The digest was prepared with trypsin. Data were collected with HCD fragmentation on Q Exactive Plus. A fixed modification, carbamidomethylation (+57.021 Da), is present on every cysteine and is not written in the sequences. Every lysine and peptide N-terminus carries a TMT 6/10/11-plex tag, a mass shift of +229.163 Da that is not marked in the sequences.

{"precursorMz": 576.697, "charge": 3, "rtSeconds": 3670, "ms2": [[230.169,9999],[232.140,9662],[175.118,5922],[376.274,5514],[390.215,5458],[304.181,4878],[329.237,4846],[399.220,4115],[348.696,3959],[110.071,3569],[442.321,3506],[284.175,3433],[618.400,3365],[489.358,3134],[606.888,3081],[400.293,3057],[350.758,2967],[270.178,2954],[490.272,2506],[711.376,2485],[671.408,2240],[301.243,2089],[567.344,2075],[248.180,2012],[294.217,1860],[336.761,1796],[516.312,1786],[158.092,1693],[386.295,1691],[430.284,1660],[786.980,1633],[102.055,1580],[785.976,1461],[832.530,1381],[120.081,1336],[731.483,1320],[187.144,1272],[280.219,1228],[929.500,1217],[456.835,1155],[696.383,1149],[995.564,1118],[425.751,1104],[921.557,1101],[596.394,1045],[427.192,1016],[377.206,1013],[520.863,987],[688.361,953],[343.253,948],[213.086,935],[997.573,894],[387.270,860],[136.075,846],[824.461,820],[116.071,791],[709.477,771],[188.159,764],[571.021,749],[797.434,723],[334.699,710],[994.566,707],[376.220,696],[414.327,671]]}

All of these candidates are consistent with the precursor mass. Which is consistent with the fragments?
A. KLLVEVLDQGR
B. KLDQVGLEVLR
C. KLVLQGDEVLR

Option C, KLVLQGDEVLR. The matched b and y ions number 5 for A, 7 for B and 12 for C.

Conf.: 0.99
Identified fragments: 102.055 imm(E) | 158.092 y1-NH3 | 175.118 y1 | 230.169 whole tag | 294.217 b1++ | 350.758 b2++ | 387.270 y3 | 400.293 b3++ | 456.835 b4++ | 516.312 y4 | 520.863 b5++ | 571.021 prec-NH3+++ | 606.888 b7++ | 671.408 b8++ | 688.361 y6 | 929.500 y8